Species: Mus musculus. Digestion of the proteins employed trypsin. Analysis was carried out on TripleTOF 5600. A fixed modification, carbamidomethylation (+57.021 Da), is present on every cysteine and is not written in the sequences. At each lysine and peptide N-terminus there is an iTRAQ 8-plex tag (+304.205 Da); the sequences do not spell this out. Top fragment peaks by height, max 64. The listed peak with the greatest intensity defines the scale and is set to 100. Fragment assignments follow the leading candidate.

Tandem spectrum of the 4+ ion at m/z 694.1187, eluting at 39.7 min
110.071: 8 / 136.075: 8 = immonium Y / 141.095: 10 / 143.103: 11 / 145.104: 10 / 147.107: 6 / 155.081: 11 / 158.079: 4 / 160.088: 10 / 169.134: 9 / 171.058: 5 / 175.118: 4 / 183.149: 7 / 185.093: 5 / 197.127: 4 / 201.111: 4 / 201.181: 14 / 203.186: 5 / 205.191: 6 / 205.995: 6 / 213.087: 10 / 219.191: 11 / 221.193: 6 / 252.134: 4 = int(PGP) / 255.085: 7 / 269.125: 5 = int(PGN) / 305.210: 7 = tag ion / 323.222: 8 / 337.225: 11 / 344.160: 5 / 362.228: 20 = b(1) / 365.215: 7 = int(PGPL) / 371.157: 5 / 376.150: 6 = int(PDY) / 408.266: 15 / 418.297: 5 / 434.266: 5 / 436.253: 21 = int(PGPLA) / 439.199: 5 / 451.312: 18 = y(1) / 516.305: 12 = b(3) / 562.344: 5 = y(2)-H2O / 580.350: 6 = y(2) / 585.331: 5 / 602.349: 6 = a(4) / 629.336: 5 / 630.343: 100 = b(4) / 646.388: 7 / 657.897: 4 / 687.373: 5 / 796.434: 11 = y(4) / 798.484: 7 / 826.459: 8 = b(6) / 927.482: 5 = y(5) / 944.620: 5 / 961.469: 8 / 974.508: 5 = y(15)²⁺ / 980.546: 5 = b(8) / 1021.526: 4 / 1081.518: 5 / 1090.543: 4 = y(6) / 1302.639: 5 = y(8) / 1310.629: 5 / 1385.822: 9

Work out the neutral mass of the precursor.
It comes to 2772.446 Da, via (m/z − 1.00728) × 4.

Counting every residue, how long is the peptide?
The peptide is 21 residues long.

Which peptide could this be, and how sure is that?
GPGNPVPGPLAPLPDYMSEEK
Confidence in the match: 0.99

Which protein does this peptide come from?
Pre-mRNA-processing-splicing factor 8 (Prpf8, Q99PV0), residues 9 to 29.

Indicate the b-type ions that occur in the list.
b1, b3, b4, b6 and b8.

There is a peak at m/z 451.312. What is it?
m/z 451.312 corresponds to y(1), i.e. the last residue (K), charge 1+.

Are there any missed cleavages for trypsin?
None present.